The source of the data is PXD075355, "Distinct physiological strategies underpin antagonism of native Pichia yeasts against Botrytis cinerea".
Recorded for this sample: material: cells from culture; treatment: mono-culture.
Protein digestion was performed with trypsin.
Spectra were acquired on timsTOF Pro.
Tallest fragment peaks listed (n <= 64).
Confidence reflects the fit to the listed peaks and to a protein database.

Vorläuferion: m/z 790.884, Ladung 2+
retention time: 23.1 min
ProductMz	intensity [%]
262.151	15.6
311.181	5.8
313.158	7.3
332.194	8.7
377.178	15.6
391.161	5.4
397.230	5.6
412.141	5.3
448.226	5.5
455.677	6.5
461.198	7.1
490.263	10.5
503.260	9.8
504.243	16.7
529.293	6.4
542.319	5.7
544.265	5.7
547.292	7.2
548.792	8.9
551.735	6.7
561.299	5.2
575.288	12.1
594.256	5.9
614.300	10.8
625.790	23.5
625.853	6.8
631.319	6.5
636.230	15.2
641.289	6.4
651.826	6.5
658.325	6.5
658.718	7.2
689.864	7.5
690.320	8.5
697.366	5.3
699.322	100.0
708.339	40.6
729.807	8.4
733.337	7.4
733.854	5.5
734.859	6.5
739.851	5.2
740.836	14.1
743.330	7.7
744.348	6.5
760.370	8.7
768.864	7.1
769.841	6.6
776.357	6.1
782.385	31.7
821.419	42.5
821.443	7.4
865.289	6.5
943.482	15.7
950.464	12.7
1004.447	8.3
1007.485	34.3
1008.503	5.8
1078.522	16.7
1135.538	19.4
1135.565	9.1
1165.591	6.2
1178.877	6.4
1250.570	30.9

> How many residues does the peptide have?
Length: 15 residues.

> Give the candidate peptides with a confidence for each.
1. ALFNGAGEIM[Oxidation]ALDSR: 0.90

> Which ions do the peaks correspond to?
- y7, 821.42
- y6, 708.34
- y9, 1007.49
- parent-NH3++, 782.39
- y11, 1135.54
- y9++, 504.24
- y10, 1078.52
- y9-CH4SO, 943.48
- y3, 377.18
- y2, 262.15
- y8, 950.46
- b7-NH3, 614.30
- y4, 490.26
- b5, 503.26
- b3, 332.19
- b8, 760.37
- y6-H2O, 690.32
- b8-NH3, 743.33
- b7, 631.32
- y5-NH3, 544.27
- y5, 561.30

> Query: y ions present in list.
y2, y3, y4, y5, y6, y7, y8, y9, y10 and y11.

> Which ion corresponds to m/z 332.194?
The identity of the m/z 332.194 peak is b3: the first 3 residues (ALF), charge 1+.